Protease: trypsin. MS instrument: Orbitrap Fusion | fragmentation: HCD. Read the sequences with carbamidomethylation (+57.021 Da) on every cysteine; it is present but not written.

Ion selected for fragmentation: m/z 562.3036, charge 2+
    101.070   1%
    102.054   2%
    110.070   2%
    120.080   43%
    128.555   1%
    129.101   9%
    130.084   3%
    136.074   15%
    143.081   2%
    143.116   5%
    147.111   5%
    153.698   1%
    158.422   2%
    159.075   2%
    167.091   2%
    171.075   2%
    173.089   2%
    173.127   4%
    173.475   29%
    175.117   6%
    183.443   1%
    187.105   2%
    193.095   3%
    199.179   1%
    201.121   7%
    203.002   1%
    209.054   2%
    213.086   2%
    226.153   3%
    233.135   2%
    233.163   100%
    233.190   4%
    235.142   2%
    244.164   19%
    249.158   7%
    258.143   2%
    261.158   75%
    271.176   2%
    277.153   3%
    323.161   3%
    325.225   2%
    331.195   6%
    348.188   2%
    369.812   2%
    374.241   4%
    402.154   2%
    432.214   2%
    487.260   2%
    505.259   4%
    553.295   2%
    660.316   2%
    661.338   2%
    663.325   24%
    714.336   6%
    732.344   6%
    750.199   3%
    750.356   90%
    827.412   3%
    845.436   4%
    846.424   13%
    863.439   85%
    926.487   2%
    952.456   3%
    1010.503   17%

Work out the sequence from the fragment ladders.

The precursor ion at m/z 562.3036 carries charge 2+, so its neutral mass is 1122.593 Da.

In the y series, reading runs from the C-terminus and begins at water plus a proton (19.018):
y1 147.111: +128.093 = K
y2 244.164: +97.053 = P
y3 331.195: +87.031 = S
y5 505.259: +174.064 = possibly S + S
y7 663.325: +158.066 = maybe A + S, or G + T; order not shown
y8 750.356: +87.031 = S
y9 863.439: +113.083 = L/I
y10 1010.503: +147.064 = F
From the last y ion to the whole peptide (MH+): 113.10 = L/I

Reading from the N-terminal end, the b series starts at a proton (1.007):
b2 261.158: +260.151 = maybe F + L/I; order not shown
b3 374.241: +113.083 = L/I

From these steps alone: LFLS(158.066 Da)(174.064 Da)SPK. Read L as L or I.

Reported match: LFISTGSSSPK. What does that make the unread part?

TG accounts for the 158.066 gap (calc. 158.069).
SS accounts for the 174.064 gap (calc. 174.064).
Total: 1122.592 Da calculated, 1122.593 Da from the precursor.

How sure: 0.99
Peak labels: 147.111 -> y1; 244.164 -> y2; 331.195 -> y3; 505.259 -> y5; 663.325 -> y7; 750.356 -> y8; 863.439 -> y9; 1010.503 -> y10; 261.158 -> b2; 374.241 -> b3; 129.101 -> y1-H2O; 130.084 -> y1-NH3; 226.153 -> y2-H2O; 323.161 -> y7-H2O^2; 732.344 -> y8-H2O; 845.436 -> y9-H2O; 233.163 -> a2; 553.295 -> precursor-H2O^2; 159.075 -> TG internal; 173.127 -> IS-CO internal; 201.121 -> IS internal; 348.188 -> FIS internal; 120.080 -> immonium F